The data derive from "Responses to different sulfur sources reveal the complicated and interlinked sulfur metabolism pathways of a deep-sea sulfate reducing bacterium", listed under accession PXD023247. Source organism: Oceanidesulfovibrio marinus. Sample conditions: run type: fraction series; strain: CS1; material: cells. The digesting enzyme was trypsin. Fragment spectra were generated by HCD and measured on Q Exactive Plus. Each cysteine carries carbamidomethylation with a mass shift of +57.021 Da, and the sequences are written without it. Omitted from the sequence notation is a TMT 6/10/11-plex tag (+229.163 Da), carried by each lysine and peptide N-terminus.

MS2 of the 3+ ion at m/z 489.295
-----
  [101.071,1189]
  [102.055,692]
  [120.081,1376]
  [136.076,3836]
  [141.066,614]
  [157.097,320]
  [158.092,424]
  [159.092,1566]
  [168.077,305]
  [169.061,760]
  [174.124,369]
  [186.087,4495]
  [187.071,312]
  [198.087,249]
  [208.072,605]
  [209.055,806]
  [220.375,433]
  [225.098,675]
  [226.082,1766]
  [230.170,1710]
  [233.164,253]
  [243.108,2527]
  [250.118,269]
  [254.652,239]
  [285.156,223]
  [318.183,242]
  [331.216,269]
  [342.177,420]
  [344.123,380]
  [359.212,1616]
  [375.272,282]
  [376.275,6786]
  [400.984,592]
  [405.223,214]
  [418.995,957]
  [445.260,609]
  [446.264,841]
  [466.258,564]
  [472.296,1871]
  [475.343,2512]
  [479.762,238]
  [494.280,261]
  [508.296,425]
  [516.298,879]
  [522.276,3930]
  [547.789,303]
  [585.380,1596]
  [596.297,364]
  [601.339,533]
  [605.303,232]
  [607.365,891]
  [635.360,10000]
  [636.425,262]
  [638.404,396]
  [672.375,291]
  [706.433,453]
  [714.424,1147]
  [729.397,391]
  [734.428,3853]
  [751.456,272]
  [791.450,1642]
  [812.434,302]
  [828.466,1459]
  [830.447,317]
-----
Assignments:
102.055	Imm-E
136.076	Imm-Y
230.170	whole tag
331.216	a1
359.212	b1
376.275	y1
472.296	b2
475.343	y2
585.380	b3
638.404	y3
714.424	b4
828.466	b5
Peptide: ELLENYVK (very high, 99%)
Formula: C62[13C]8H114N12[15N]2O19 | Calculated mass: 1464.8594 Da | Bonds covered: 7 of 7 | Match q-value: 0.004 | Organism: Oceanidesulfovibrio marinus | Stretches of unproven order: none